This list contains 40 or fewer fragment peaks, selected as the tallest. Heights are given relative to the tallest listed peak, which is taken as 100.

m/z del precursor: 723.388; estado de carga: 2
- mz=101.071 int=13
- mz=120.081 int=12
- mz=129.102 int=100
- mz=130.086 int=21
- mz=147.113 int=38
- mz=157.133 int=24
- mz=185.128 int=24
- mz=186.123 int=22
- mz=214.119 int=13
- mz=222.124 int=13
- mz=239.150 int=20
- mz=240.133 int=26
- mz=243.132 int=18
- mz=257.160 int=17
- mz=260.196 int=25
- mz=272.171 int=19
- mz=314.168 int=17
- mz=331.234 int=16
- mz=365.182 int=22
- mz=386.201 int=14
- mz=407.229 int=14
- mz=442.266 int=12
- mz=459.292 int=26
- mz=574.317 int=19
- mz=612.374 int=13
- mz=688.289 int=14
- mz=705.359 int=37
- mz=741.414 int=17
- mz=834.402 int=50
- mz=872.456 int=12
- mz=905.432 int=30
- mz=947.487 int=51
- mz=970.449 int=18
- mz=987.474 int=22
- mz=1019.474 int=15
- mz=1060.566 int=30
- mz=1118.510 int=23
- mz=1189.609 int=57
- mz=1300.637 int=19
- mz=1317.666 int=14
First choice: KQELLEMDQALK (firm)
Mods: none
Molecular formula: C62H108N16O21S
Bond coverage: 11 of 11
Neutral mass: 1444.761 Da
Matched peaks:
- mz=101.071 int=13 <immonium Q>
- mz=120.081 int=12 <?>
- mz=129.102 int=100 <y1-18>
- mz=130.086 int=21 <y1-17>
- mz=147.113 int=38 <y1>
- mz=157.133 int=24 <int. AL-28>
- mz=185.128 int=24 <int. AL>
- mz=186.123 int=22 <?>
- mz=214.119 int=13 <?>
- mz=222.124 int=13 <?>
- mz=239.150 int=20 <b2-18>
- mz=240.133 int=26 <b2-17>
- mz=243.132 int=18 <int. EL>
- mz=257.160 int=17 <b2>
- mz=260.196 int=25 <y2>
- mz=272.171 int=19 <?>
- mz=314.168 int=17 <?>
- mz=331.234 int=16 <y3>
- mz=365.182 int=22 <?>
- mz=386.201 int=14 <b3>
- mz=407.229 int=14 <?>
- mz=442.266 int=12 <y4-17>
- mz=459.292 int=26 <y4>
- mz=574.317 int=19 <y5>
- mz=612.374 int=13 <b5>
- mz=688.289 int=14 <?>
- mz=705.359 int=37 <y6>
- mz=741.414 int=17 <b6>
- mz=834.402 int=50 <y7>
- mz=872.456 int=12 <b7>
- mz=905.432 int=30 <?>
- mz=947.487 int=51 <y8>
- mz=970.449 int=18 <b8-17>
- mz=987.474 int=22 <b8>
- mz=1019.474 int=15 <?>
- mz=1060.566 int=30 <y9>
- mz=1118.510 int=23 <?>
- mz=1189.609 int=57 <y10>
- mz=1300.637 int=19 <y11-17>
- mz=1317.666 int=14 <y11>

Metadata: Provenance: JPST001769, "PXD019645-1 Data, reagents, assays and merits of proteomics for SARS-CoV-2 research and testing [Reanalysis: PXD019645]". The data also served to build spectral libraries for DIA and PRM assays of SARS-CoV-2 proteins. Proteins were proteolysed with trypsin. Spectra were acquired on Orbitrap Fusion Lumos.